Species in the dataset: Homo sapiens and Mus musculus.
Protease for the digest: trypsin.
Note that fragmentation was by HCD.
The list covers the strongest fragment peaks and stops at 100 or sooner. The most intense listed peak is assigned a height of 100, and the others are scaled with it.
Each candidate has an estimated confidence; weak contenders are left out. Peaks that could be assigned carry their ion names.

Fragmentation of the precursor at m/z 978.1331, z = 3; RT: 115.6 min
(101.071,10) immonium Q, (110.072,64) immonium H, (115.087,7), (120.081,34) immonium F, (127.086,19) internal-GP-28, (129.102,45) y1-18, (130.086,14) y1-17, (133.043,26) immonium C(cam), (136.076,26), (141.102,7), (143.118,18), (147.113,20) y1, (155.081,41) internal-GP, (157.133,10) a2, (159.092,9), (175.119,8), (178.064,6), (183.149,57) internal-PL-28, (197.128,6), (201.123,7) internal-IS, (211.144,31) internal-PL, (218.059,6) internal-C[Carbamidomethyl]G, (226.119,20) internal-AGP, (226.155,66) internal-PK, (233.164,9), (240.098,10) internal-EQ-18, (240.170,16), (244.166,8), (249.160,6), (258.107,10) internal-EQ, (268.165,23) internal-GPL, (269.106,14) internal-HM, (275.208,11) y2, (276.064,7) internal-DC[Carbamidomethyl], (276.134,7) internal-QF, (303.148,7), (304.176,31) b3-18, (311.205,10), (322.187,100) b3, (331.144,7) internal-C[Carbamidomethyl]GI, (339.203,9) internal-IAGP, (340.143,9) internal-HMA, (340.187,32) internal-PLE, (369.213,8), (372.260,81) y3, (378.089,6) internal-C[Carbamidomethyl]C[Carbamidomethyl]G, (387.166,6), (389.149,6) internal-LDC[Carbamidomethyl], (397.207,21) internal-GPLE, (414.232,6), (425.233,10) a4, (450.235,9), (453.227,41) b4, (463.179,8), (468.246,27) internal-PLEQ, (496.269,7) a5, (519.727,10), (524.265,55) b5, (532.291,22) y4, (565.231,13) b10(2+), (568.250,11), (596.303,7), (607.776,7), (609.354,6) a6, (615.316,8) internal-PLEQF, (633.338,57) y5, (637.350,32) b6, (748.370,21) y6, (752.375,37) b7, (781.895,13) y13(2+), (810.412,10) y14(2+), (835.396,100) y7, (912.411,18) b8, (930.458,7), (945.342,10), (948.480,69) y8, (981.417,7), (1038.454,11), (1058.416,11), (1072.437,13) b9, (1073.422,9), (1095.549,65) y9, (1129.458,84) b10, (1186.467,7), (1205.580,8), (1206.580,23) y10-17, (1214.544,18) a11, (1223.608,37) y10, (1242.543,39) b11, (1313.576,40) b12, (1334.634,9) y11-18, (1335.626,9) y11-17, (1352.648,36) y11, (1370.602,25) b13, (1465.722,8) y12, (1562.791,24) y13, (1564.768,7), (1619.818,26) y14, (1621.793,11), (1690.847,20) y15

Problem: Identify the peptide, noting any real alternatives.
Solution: AIHMALDC[Carbamidomethyl]C[Carbamidomethyl]GIAGPLEQFISDTC[Carbamidomethyl]PKK (prob. 99%)

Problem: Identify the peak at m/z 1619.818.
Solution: m/z 1619.818 = y14; the last 14 residues (GPLEQFISDTCPKK), charge 1+.

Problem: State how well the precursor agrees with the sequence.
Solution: Since the calculated m/z is 978.1323, the error works out to +0.8 ppm.

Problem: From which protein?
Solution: CD9 antigen (Cd9, P40240, Mus musculus), residues 143 to 168.